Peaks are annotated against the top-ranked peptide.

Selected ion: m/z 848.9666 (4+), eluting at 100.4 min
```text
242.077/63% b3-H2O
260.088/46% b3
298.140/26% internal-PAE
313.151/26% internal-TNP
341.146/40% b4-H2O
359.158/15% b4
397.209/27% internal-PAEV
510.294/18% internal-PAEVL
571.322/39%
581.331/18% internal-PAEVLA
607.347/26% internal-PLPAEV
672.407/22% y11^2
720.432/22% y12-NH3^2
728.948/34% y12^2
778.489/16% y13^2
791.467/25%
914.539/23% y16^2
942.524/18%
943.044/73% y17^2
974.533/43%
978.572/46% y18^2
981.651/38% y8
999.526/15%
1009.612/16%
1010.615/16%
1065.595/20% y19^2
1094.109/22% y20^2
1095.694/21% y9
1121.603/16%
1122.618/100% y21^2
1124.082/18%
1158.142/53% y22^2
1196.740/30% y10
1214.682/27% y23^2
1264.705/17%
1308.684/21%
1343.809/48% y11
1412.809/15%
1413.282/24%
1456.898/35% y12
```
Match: DGSVPLPAEVLAGGC(+71.04)AGGSQVIFTNPLEIVK(+14.02)IR
Posterior probability: 0.40
Alternative assignments: DGSVPLPAEVLAGGC(+71.04)AGGSQVIFTNPLE(+14.02)IVKIR - 0.35; DGSVPLPAEVLAGGC(+71.04)AGGSQVIFTNPLEIVKIR(+14.02) - 0.05
From protein: Electrogenic aspartate/glutamate antiporter SLC25A12, mitochondrial (SLC25A12, O75746)
Protein's organism: Homo sapiens

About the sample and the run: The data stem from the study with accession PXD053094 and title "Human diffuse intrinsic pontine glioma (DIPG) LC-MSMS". The sample was sourced from Homo sapiens. Sample conditions: material: anti-Flag immunoprecipitate from whole-cell lysate; extract: Flag affinity pull-down, SDS-PAGE gel bands. Proteins were digested with trypsin. Setup: Q Exactive HF, HCD.